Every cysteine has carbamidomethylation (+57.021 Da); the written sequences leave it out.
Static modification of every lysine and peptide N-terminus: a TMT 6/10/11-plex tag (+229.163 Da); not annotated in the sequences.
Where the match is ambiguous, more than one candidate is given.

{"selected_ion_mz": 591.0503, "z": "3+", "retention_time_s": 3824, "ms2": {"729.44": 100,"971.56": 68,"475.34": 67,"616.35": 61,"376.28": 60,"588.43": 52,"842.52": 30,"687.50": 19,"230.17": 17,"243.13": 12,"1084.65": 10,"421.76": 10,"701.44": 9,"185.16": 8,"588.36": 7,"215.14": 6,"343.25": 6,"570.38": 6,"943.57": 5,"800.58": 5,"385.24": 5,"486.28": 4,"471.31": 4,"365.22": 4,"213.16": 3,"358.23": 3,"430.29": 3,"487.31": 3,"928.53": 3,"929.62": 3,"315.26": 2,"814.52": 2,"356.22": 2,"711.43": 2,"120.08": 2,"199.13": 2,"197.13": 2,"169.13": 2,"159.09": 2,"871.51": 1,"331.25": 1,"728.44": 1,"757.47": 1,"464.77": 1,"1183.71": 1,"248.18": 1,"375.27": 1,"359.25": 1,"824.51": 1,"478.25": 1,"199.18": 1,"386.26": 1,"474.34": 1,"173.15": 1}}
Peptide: ISGEIIELVLVK, probability 99%
Formula: C77[13C]8H149N15[15N]2O22
Calculated mass: 1770.1272 Da
Cleavages seen: 11 of 11
Species: Rattus norvegicus
Neutral mass: 1770.129 Da
Residues the ladder does not order: none
Peak identities:
376.28  y1
475.34  y2
588.43  y3
687.50  y4
800.58  y5
929.62  y6
343.25  b1
430.29  b2
487.31  b3
616.35  b4
729.44  b5
842.52  b6
971.56  b7
1084.65  b8
1183.71  b9
359.25  y1-NH3
711.43  b5-H2O
824.51  b6-H2O
315.26  a1
588.36  a4
701.44  a5
814.52  a6
943.57  a7
185.16  int LV-CO
213.16  int LV
215.14  int EI-CO
243.13  int EI
356.22  int EII
230.17  tag ion

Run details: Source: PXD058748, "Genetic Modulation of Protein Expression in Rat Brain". Source organism: Rattus norvegicus. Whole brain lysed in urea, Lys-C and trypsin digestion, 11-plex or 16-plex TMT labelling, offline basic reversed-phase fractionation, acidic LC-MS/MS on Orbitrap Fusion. Conditions of this sample: material: whole brain. Peptides were produced with trypsin as the protease. The mass spectrometer used was Orbitrap Fusion, with HCD as the fragmentation method.